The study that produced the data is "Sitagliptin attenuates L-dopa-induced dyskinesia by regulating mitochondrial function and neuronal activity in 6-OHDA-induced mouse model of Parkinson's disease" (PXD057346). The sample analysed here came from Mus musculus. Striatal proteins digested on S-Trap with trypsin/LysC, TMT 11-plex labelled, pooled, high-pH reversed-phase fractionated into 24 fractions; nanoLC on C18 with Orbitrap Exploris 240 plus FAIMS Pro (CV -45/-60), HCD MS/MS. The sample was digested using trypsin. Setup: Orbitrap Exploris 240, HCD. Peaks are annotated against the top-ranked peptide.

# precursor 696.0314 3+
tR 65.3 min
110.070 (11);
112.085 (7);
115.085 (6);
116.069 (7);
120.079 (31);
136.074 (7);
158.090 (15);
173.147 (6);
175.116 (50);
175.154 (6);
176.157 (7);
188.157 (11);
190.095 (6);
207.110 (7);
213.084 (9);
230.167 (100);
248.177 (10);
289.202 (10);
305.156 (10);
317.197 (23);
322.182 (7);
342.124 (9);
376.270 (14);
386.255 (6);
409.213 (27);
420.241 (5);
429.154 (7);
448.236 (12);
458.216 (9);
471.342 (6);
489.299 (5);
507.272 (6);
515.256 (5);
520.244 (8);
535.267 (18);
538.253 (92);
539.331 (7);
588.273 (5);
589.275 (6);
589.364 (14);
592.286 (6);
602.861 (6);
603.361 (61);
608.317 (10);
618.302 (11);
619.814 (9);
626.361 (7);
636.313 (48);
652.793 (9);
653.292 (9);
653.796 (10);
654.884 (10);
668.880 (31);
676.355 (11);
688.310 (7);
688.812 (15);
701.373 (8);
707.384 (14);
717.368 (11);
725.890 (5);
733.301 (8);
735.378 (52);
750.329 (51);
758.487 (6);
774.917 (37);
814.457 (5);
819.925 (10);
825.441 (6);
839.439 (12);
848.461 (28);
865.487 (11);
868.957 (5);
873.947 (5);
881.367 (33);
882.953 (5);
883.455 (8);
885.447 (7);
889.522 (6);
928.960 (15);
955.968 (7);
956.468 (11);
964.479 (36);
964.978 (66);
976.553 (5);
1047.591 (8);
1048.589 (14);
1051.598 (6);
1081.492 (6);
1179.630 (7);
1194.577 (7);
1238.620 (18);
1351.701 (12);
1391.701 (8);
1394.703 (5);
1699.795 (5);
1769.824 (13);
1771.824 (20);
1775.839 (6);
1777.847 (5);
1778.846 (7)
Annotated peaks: 230.167 tag ion | 538.253 y4 | 603.361 b7^2 | 735.378 b5 | 750.329 y6 | 175.116 y1 | 636.313 b4 | 774.917 b10^2 | 881.367 y7 | 120.079 imm(F) | 668.880 b8^2 | 848.461 b6 | 409.213 y3 | 317.197 b1 | 1238.620 y8 | 535.267 b3 | 158.090 y1-NH3 | 707.384 a5 | 448.236 b2 | 1351.701 y9 | 839.439 b11^2 | 618.302 b4-H2O | 717.368 b5-H2O | 676.355 y9^2 | 819.925 y12^2 | 289.202 a1 | 608.317 a4 | 305.156 y2-NH3 | 213.084 internal-PD | 619.814 y8^2 | 342.124 internal-PDE | 733.301 y6-NH3 | 701.373 internal-K(tmt)MPD | 520.244 y4-H2O | 883.455 b12^2 M+1 | 322.182 y2 | 885.447 y13^2 | 429.154 internal-PDES | 112.085 imm(R-NH3) | 507.272 a3 | 471.342 internal-IK(tmt) | 420.241 a2 | 489.299 internal-K(tmt)M | 725.890 y10^2 | 882.953 b12^2 | 873.947 b12-H2O^2
Match: (tmt)-SMSTVIK(tmt)MPDESFR (0.99)
PTMs: a TMT 6/10/11-plex tag on the N-terminus and a TMT 6/10/11-plex tag on K7
Formula: C85[13C]8H154N20[15N]2O27S2
Theoretical neutral mass: 2085.1004 Da
Cleavages seen: 12 of 13
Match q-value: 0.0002
Organism: Mus musculus
Order not fixed by the main ion series: P9-D10